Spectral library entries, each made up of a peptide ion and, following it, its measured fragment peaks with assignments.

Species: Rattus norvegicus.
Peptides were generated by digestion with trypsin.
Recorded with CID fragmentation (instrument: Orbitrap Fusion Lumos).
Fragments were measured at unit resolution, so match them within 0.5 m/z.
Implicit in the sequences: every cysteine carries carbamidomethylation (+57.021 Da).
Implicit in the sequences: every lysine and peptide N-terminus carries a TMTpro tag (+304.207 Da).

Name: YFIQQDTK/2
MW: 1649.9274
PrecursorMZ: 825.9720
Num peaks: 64
440.3 8 a1
451.4 12 y1
468.3 23 b1
552.4 51 y2
553.4 6 y2 isotope
615.4 24 b2
616.4 5 b2 isotope
632.4 5
648.9 8
661.9 15
667.4 8 y3
700.5 4 a3
712.8 48
728.4 34 b3
729.4 6 b3 isotope
745.5 10
746.5 7
753.3 100
778.5 5 y4-NH3
780.9 4
788.3 5
794.1 10
795.5 16 y4
796.5 5 y4 isotope
799.4 5
804.0 10
805.2 13
806.1 5
808.5 7
810.3 4
814.0 9
817.2 22 precursor-H2O++
856.5 15 b4
857.5 4 b4 isotope
882.1 34
882.9 6
905.5 12 y5-H2O
906.5 24 y5-NH3
907.6 5 y5-NH3 isotope
923.6 21 y5
924.5 4 y5 isotope
937.5 5
946.7 10
949.8 5
984.6 10 b5
1036.6 17 y6
1037.6 4 y6 isotope
1099.6 52 b6
1100.6 15 b6 isotope
1183.7 27 y7
1184.7 8 y7 isotope
1200.6 9 b7
1201.7 4 b7 isotope
1346.8 4
1421.8 7
1489.8 12
1490.8 25
1491.8 17
1492.8 10
1493.8 18
1494.8 22
1495.8 16
1496.8 10
1497.9 4
Reliability: very strong